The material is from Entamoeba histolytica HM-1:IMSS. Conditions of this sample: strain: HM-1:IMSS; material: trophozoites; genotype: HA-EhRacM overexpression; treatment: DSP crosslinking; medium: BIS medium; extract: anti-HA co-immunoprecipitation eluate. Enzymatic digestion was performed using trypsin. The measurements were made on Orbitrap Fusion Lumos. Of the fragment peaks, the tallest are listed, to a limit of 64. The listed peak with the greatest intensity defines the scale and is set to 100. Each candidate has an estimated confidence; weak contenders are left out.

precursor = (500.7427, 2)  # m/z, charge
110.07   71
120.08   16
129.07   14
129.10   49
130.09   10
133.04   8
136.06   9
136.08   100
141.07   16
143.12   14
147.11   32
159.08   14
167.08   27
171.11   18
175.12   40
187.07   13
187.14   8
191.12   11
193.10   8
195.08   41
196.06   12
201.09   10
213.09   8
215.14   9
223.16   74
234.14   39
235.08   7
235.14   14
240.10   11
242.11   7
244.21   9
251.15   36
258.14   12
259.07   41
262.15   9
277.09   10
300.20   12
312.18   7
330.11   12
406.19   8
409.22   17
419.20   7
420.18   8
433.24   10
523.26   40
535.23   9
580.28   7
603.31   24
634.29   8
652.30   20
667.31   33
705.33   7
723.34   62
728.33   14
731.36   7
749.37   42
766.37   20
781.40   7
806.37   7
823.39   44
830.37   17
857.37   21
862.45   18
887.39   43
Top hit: LGYSM[Oxidation]SAQK (confident)
Formula: C42H69N11O15S
Monoisotopic mass: 999.4695 Da
Precursor mass error: +1.3 ppm
Matched intensity: 30%
Backbone bonds with an ion: 6 of 8
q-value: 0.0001
Neutral mass: 999.471 Da
Labelled peaks:
mz,ion
129.10,y_1-H2O
130.09,y_1-NH3
136.08,Y immonium
143.12,a_2
147.11,y_1
171.11,b_2
258.14,y_2-NH3
433.24,y_4
580.28,y_5
603.31,y_6-CH4SO
667.31,y_6
823.39,y_8-CH4SO
830.37,y_7
887.39,y_8
Further peaks fit a co-eluting peptide: HITLEGDSK/2 at m/z 500.26, with y_2 234.14, b_2 251.15, y_4 406.19, y_5 535.23, y_7 749.37, b_7 766.37, y_8 862.45